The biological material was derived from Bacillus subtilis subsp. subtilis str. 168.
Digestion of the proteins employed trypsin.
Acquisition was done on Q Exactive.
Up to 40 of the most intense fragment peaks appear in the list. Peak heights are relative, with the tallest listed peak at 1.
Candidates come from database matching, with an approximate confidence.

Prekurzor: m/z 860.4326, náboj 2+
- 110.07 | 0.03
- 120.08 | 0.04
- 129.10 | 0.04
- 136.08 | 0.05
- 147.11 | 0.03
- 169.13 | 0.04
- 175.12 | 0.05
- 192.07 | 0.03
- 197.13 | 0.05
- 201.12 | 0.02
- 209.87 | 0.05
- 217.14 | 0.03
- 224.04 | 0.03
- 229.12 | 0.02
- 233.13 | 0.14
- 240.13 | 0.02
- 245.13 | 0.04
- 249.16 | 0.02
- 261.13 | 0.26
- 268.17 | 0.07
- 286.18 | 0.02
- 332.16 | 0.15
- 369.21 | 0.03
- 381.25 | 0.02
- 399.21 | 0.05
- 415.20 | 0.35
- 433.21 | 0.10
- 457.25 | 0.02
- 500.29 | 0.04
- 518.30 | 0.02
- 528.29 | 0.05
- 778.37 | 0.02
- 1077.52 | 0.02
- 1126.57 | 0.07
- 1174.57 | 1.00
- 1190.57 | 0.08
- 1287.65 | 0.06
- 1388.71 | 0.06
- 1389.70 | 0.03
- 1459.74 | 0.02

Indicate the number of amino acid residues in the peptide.
15 amino acid residues.

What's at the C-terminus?
R = arginine.

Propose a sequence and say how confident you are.
M(+15.99)LATIPGLENVQMMR [secure, 99%]

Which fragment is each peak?
y1 175.12, y6 778.37, y9 1077.52, y10 1174.57, y11 1287.65, y12 1388.71, y13 1459.74, b2 261.13, b3 332.16, b4 433.21, b2-CH4SO 197.13, b3-CH4SO 268.17, b4-CH4SO 369.21, b4-H2O 415.20, b5-H2O 528.29, a2 233.13, LAT internal 286.18, IPGL internal 381.25

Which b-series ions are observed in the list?
b2, b3 and b4.

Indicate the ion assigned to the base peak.
Assignment for m/z 1174.57: y10, i.e. the last 10 residues (PGLENVQMMR), charge 1+.

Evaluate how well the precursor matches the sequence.
We calculate m/z 860.4332, so the error is -0.7 ppm.